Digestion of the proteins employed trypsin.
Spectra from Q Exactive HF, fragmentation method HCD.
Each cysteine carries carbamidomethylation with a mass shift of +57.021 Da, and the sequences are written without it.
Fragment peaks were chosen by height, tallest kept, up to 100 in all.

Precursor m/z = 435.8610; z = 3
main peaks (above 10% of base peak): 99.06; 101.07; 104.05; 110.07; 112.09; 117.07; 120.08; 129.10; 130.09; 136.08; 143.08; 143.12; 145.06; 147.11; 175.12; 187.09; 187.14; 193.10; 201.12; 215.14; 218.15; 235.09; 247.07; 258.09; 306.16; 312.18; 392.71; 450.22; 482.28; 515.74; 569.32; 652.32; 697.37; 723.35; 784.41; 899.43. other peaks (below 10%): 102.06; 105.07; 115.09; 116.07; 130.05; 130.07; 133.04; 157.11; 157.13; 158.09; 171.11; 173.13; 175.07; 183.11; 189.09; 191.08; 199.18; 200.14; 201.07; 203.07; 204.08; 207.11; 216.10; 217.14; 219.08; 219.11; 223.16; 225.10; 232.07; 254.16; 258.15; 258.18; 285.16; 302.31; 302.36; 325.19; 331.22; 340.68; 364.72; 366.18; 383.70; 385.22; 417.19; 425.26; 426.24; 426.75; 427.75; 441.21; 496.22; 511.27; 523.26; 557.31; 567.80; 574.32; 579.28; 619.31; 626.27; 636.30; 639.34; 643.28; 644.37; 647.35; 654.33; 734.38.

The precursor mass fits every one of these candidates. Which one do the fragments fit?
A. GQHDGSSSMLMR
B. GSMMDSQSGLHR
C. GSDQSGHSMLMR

B, which is GSMMDSQSGLHR. The b and y ions that match come to 2 for A, 13 for B and 3 for C.

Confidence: almost certain, 99%
Annotated peaks: 101.07 -> immonium Q; 104.05 -> immonium M; 110.07 -> immonium H; 112.09 -> immonium R-NH3; 117.07 -> a2; 145.06 -> b2; 157.11 -> y1-H2O; 158.09 -> y1-NH3; 175.12 -> y1; 258.09 -> b3-H2O; 258.15 -> internal-SGL; 285.16 -> y5++; 312.18 -> y2; 340.68 -> y6-NH3++; 383.70 -> y7-H2O++; 392.71 -> y7++; 425.26 -> y3; 441.21 -> y8-H2O++; 450.22 -> y8++; 482.28 -> y4; 515.74 -> y9++; 569.32 -> y5; 697.37 -> y6; 784.41 -> y7; 899.43 -> y8